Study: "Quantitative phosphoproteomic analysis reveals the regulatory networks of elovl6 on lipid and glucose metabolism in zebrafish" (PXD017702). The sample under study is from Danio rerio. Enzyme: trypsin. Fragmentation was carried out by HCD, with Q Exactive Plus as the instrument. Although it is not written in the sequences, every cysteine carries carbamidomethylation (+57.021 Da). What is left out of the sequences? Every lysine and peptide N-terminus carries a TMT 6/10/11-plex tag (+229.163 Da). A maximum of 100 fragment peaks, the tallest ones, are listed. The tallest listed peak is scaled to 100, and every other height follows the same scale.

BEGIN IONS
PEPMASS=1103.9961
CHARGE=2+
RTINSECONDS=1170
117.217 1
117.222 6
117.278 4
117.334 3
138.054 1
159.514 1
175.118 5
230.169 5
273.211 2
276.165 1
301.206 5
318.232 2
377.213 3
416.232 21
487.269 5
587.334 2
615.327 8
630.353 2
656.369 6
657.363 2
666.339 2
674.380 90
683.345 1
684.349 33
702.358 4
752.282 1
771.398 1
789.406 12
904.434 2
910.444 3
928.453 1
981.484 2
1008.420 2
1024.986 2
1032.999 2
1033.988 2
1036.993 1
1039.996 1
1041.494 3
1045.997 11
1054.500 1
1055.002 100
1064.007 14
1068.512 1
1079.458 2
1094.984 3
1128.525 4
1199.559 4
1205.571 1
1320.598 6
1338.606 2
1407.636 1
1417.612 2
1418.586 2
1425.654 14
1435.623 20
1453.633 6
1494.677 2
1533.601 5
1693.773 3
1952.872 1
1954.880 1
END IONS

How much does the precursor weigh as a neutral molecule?
2205.978 Da = 2 × (m/z − 1.00728).

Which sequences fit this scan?
ADAQS[Phospho]PEASHDDPSITTR
Conf.: confident

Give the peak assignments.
[(1055.002, "precursor-H3PO4++"), (674.380, "y6"), (684.349, "b5-H3PO4"), (416.232, "b2"), (1435.623, "b12-H3PO4"), (1425.654, "y13"), (789.406, "y7"), (615.327, "b4"), (656.369, "y6-H2O"), (1320.598, "b11-H3PO4"), (175.118, "y1"), (230.169, "intact tag"), (487.269, "b3"), (1533.601, "b12"), (301.206, "b1"), (1199.559, "y11"), (1128.525, "y10"), (1693.773, "y16-H3PO4"), (1094.984, "precursor-H2O++"), (1041.494, "y9"), (377.213, "y3"), (910.444, "b7-H3PO4"), (981.484, "b8-H3PO4"), (1494.677, "y14-H3PO4"), (904.434, "y8"), (273.211, "a1"), (1079.458, "b8"), (587.334, "a4"), (1008.420, "b7"), (1068.512, "b9-H3PO4"), (1407.636, "y13-H2O"), (276.165, "y2"), (771.398, "y7-H2O"), (1205.571, "b10-H3PO4")]

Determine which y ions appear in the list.
y1, y2, y3, y6, y7, y8, y9, y10, y11 and y13.

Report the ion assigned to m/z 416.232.
The peak at m/z 416.232 is assigned to b2, which represents the first 2 residues (AD), charge 1+.

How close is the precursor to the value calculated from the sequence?
From the calculated m/z, 1103.9944, an error of +1.5 ppm follows.

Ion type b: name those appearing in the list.
b1, b2, b3, b4, b7, b8 and b12.